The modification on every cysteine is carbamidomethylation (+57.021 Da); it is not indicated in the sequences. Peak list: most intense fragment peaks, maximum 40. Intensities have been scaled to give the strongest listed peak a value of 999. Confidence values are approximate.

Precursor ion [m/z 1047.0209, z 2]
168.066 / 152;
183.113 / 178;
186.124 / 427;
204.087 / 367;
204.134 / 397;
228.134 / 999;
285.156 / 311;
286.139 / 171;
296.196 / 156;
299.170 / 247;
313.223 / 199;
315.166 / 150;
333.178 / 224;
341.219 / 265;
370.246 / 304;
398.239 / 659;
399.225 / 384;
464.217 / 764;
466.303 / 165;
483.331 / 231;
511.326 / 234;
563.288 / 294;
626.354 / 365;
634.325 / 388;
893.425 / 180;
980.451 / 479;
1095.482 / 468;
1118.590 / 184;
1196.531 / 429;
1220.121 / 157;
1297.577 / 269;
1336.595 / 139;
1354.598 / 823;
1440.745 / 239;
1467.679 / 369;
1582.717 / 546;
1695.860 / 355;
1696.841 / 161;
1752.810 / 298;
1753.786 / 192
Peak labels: 204.134 [y2] | 333.178 [y3] | 464.217 [y4] | 563.288 [y5] | 634.325 [y6] | 893.425 [y8] | 980.451 [y9] | 1095.482 [y10] | 1196.531 [y11] | 1297.577 [y12] | 1354.598 [y13] | 1467.679 [y14] | 1582.717 [y15] | 1752.810 [y17] | 228.134 [b3] | 341.219 [b4] | 398.239 [b5] | 511.326 [b6] | 626.354 [b7] | 186.124 [y2-H2O] | 315.166 [y3-H2O] | 1336.595 [y13-H2O] | 313.223 [a4] | 370.246 [a5] | 483.331 [a6] | 286.139 [int GID] | 399.225 [int IGID]
Hits:
#1 GAVIGIDLGTTN(deam)SCVAVMEGK (99%)
Elemental formula: C87H149N23O32S2
Theoretical neutral mass: 2092.0180 Da
Matched intensity: 78%
Bonds covered: 16 of 20
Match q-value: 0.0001
Source protein: Heat shock 70 kDa protein cognate 5 (PSYICH_LOCUS1423, A0A9P0G7L8)
Taxon: Psylliodes chrysocephalus
Neutral mass: 2092.027 Da
Residues whose order the peaks leave open: G1-V3, C14-V15, G20-K21

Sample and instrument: Sample organism: Psylliodes chrysocephalus. Experimental condition: material: whole body, adult females (pool of 4). The proteins had been digested by trypsin. Spectra were recorded on Q Exactive using HCD fragmentation.